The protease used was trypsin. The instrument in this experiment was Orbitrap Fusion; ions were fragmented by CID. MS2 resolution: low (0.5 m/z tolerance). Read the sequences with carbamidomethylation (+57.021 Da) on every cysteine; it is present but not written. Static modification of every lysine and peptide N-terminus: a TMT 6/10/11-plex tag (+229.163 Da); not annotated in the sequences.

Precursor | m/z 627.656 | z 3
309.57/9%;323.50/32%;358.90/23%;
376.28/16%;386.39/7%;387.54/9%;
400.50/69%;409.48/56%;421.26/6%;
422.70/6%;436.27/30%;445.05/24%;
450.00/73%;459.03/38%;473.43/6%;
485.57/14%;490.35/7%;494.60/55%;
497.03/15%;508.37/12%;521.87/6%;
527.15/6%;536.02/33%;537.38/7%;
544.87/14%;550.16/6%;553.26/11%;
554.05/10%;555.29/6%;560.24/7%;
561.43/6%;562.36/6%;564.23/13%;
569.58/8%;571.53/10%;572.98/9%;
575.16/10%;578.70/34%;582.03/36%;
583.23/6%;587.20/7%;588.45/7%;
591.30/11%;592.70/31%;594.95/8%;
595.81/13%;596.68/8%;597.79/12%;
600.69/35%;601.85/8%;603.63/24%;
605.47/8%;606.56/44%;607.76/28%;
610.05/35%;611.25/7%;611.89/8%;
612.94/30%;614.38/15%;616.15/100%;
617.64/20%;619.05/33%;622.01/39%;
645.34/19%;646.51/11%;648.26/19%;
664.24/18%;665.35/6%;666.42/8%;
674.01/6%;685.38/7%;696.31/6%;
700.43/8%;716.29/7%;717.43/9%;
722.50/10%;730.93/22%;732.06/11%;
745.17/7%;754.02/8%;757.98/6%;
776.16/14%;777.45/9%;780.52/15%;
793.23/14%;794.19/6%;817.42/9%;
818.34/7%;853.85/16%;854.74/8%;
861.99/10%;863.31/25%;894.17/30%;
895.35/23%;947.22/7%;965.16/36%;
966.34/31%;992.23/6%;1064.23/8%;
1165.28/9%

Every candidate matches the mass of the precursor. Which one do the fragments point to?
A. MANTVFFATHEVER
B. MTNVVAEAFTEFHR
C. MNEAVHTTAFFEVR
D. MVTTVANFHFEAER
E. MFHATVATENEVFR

The answer is E.

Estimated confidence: 99%
Peak identities:
* 323.50 = b3++
* 358.90 = b4++
* 409.48 = b5++
* 421.26 = y3+
* 459.03 = b6++ or y12+++
* 490.35 = b2-H2O+
* 494.60 = b7++
* 508.37 = b2+
* 536.02 = b8-H2O++
* 544.87 = b8++
* 550.16 = y4+
* 619.05 = y11++
* 622.01 = precursor-H2O+++
* 645.34 = b3+
* 664.24 = y5+
* 665.35 = y5+ isotope
* 666.42 = b10++
* 716.29 = b4+
* 730.93 = b11++
* 780.52 = b12++
* 793.23 = y6+
* 794.19 = y6+ isotope
* 817.42 = b5+
* 853.85 = b13++